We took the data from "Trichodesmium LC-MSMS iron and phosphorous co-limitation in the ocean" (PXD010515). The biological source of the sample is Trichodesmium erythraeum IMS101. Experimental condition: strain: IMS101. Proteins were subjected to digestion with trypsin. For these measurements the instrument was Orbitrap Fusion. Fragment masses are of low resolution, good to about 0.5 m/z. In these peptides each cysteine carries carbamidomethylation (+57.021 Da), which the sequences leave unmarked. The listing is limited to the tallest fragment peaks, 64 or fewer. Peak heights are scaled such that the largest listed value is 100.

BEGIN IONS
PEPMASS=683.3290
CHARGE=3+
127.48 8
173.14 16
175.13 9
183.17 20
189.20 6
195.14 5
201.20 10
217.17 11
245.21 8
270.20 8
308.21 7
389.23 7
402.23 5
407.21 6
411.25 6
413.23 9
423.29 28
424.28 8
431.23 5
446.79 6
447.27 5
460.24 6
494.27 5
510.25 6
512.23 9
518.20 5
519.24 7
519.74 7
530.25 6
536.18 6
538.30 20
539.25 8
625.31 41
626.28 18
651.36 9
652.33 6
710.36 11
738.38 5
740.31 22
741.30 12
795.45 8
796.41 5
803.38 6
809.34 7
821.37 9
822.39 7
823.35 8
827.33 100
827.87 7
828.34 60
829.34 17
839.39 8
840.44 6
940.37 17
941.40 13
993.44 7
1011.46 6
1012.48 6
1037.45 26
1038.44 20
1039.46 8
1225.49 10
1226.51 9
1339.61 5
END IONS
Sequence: GDPFVGHLSTPISDSDFTR
Estimated confidence: confident
Close rivals: nothing close
Chemical formula: C90H134N24O31
Error: +0.2 ppm
Bonds covered: 13 of 18
Protein: Photosystem I reaction center subunit XI (psaL, Q116L4)
Species: Trichodesmium erythraeum
Residues whose order the peaks leave open: G1-D2, F4-G6, S9-T10, F17-T18
Peak assignments:
mz,ion
173.14,b2
175.13,y1
270.20,b3
389.23,a4
423.29,y3
424.28,y3 iso1
446.79,b9-H2O^2
510.25,y9-H2O^2
519.24,y9^2
538.30,y4
539.25,y4 iso1
625.31,y5
626.28,y5 iso1
710.36,b7
738.38,y13^2
740.31,y6
741.30,y6 iso1
795.45,a8
809.34,y7-H2O
823.35,b8
827.33,y7
940.37,y8
941.40,y8 iso1
993.44,b10-H2O
1011.46,b10
1037.45,y9
1038.44,y9 iso1
1225.49,y11
1226.51,y11 iso1